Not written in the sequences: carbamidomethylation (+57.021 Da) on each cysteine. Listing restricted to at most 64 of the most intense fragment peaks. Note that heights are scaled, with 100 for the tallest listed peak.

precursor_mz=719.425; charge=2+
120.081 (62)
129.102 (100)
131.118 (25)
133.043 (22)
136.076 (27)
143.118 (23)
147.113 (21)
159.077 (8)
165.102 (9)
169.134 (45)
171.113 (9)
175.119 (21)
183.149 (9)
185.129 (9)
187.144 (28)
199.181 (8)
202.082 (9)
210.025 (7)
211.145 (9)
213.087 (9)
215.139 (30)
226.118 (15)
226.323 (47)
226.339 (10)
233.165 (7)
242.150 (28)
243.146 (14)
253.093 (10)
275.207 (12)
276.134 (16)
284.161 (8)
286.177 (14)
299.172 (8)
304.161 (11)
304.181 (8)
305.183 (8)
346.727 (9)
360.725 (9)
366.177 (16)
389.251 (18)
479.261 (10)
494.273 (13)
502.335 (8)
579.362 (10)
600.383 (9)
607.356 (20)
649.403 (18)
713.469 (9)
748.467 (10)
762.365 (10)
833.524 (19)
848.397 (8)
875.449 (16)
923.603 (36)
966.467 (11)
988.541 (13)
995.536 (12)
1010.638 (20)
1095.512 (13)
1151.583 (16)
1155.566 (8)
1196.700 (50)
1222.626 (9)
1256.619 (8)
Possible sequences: {"LQGESPLLQALIR": 0.99}
Mods: none
Chemical formula: C64H112N18O19
Calculated monoisotopic mass: 1436.8351 Da
Explained intensity: 16%
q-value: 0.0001
Peaks accounted for: 175.119 [y1] | 600.383 [y5] | 713.469 [y6] | 923.603 [y8] | 1010.638 [y9] | 1196.700 [y11] | 242.150 [b2] | 299.172 [b3]

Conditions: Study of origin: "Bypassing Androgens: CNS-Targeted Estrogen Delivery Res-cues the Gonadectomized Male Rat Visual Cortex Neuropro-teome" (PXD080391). The sample derives from Rattus norvegicus. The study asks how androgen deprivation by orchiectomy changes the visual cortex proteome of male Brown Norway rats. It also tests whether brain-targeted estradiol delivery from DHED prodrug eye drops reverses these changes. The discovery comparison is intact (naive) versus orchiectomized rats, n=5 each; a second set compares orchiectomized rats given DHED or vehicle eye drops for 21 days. Conditions of this sample: strain: Brown Norway; material: visual cortex. The enzyme used for digestion was trypsin. Note that the instrument was Orbitrap Exploris 480.